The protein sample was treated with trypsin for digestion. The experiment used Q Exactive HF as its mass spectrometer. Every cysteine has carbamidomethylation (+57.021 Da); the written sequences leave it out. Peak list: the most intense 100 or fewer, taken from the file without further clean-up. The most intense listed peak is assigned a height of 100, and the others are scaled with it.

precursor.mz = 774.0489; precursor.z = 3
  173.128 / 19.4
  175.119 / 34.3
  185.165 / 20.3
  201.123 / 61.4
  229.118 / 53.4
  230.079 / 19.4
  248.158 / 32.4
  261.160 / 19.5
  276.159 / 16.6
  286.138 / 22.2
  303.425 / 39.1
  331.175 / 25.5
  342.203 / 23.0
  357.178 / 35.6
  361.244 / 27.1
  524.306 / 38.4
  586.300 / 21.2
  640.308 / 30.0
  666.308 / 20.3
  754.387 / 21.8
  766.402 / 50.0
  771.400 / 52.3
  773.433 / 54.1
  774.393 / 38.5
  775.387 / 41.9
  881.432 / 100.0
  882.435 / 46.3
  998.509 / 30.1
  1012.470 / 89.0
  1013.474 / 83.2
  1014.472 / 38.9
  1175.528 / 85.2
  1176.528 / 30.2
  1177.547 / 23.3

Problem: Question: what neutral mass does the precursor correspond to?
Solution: That works out to 2319.125 Da: (m/z − 1.00728) × 3.

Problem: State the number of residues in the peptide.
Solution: Residue count: 20.

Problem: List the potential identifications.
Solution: LDIAGPGFINFYMDNQYLTK - 0.99

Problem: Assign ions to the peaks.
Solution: {"201.123": "a_2", "229.118": "b_2", "248.158": "y_2", "261.160": "int(FI)", "342.203": "b_3", "357.178": "int(DIAG)", "361.244": "y_3", "524.306": "y_4", "766.402": "y_6", "771.400": "b_8", "881.432": "y_7", "882.435": "y_7 M+1", "998.509": "b_10", "1012.470": "y_8", "1013.474": "y_8 M+1", "1014.472": "y_8 M+2", "1175.528": "y_9", "1176.528": "y_9 M+1"}

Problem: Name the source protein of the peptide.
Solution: Arginine--tRNA ligase (argS, A0ABN3ZG68), residues 83 to 102.